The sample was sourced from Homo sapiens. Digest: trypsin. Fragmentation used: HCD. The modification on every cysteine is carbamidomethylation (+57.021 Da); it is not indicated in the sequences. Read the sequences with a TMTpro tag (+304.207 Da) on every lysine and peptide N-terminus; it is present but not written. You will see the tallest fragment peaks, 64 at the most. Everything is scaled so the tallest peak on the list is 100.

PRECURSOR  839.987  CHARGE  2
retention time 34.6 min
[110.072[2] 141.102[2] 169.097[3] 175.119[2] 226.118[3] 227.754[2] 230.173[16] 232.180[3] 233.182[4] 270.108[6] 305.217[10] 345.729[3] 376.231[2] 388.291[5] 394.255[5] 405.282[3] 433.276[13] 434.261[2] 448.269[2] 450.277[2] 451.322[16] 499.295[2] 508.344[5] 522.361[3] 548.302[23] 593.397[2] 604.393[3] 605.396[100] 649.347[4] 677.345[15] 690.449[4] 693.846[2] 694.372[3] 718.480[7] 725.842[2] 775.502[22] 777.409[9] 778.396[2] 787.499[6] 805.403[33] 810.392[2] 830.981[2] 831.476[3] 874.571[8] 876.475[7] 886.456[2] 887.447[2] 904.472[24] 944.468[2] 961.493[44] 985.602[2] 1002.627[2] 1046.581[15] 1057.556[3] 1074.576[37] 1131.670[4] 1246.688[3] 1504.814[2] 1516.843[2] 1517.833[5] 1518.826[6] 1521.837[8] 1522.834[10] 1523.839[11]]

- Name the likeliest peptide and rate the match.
  QDEQVGLPGK
Posterior probability: 99%
Other possibilities: none found

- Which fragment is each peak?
  y_3 605.40, b_6 961.49, b_7 1074.58, b_4 805.40, b_5 904.47, b_2 548.30, y_5 775.50, y_1 451.32, b_3 677.35, a_7 1046.58, b_1 433.28, intact tag 305.22, a_4 777.41, y_6 874.57, y_4 718.48, a_5 876.48, y_2 508.34, a_3 649.35, y_8 1131.67, a_1 405.28, b_7-NH3 1057.56, prec-NH3++ 831.48, y_7 1002.63, y_7-NH3 985.60, b_6-NH3 944.47, b_5-H2O 886.46, prec-H2O++ 830.98, b_5-NH3 887.45